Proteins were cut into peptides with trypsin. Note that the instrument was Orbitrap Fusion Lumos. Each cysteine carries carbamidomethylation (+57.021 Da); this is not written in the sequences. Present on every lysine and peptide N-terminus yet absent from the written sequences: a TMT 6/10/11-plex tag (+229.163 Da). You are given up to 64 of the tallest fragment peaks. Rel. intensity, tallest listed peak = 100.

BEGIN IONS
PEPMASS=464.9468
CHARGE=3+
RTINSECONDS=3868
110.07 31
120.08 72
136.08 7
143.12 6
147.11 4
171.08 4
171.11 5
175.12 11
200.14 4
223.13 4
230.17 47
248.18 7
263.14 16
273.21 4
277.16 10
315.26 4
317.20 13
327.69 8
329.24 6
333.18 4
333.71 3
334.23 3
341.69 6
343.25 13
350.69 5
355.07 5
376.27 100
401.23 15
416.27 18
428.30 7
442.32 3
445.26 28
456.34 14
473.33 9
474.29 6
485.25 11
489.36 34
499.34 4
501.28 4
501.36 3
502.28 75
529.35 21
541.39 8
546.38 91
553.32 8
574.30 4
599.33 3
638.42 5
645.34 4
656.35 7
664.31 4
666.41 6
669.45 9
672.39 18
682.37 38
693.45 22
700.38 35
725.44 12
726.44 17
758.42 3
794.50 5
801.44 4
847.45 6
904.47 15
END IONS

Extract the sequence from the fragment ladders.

The precursor ion (m/z 464.9468, charge 3+) has a neutral mass of 1391.819 Da.

y series | from C-terminus | start H2O + H+ (19.018):
y1 376.27: +357.25 = K(+229.16)
y2 489.36: +113.09 = L/I
y3 546.38: +57.02 = G
y4 693.45: +147.07 = F
y5 794.50: +101.05 = T
Step from the final y ion to the whole peptide (MH+): 598.33 = an unresolved gap

b series, read from the N-terminus, beginning at a proton (1.007):
b1 317.20: +316.19 = S with the terminal +229.16
b2 445.26: +128.06 = Q
b3 502.28: +57.02 = G
b4 599.33: +97.05 = P
b5 700.38: +101.05 = T
b6 847.45: +147.07 = F
b7 904.47: +57.02 = G
MH+ minus water minus the last b ion: 470.35 = a gap, perhaps K(+229.16) + L/I

SQGPTFGIK is the matched peptide, and its calculated mass is 1391.818 Da. Caveat: nothing in these steps tells L from I.

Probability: 0.99
Annotated peaks:
y1+ 376.27
y2+ 489.36
y3+ 546.38
y4+ 693.45
y5+ 794.50
b1+ 317.20
b2+ 445.26
b3+ 502.28
b4+ 599.33
b5+ 700.38
b6+ 847.45
b7+ 904.47
y3-NH3+ 529.35
b3-NH3+ 485.25
b5-H2O+ 682.37
a3+ 474.29
a5+ 672.39
int. GI-CO 143.12
int. GI 171.11
immonium F 120.08
intact tag 230.17